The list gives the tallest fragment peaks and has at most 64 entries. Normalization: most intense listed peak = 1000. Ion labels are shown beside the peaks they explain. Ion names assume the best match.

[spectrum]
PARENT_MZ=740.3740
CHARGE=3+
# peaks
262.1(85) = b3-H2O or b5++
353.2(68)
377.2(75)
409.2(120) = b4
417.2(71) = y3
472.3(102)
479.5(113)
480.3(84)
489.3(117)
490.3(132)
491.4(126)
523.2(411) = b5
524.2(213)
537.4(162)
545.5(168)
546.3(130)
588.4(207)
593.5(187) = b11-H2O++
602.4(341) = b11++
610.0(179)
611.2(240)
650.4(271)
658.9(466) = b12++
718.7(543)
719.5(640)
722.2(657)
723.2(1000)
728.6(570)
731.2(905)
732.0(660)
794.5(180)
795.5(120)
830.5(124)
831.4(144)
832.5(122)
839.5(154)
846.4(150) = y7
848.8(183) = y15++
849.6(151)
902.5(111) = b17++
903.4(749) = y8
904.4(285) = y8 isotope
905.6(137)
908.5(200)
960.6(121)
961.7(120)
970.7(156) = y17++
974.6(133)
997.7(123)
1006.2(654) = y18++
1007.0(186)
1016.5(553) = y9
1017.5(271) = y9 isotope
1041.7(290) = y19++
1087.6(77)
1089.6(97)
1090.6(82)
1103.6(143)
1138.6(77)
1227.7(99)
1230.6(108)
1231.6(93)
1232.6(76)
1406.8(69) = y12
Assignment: HAAENPGK(+8)YNILGTNTIM(ox)DK(+8)
Conf.: 99%
Competing matches: none
Modified residues: a heavy SILAC label on K8, oxidation on M18 and a heavy SILAC label on K20; Chemical formula: C82[13C]12H151N23[15N]4O32S; Monoisotopic mass: 2218.1023 Da; Error: -1.0 ppm; Bond coverage: 10 of 19; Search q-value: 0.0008; Protein: Heterogeneous nuclear ribonucleoprotein U (HNRNPU, Q00839); Position in protein: 517-536; Measured neutral mass: 2218.100 Da; Residues the ladder does not order: P6-K8, Y9-I11, T14-I17, M18-K20

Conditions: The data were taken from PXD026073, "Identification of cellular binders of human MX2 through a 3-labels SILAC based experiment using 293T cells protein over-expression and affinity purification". The sample was sourced from Homo sapiens. SILAC-labelled 293T cells transfected with tagged constructs; streptavidin affinity purification; pooled samples on SDS-PAGE, in-gel trypsin digestion; nanoLC C18 reversed phase, Orbitrap Velos Pro, data-dependent Top20 CID. Sample conditions: strain: 293T; material: cell lysate; extract: streptavidin affinity purification. The protein sample was treated with trypsin for digestion. Source instrument: LTQ Orbitrap Velos. Low-resolution MS/MS; allow 0.5 m/z on fragment masses.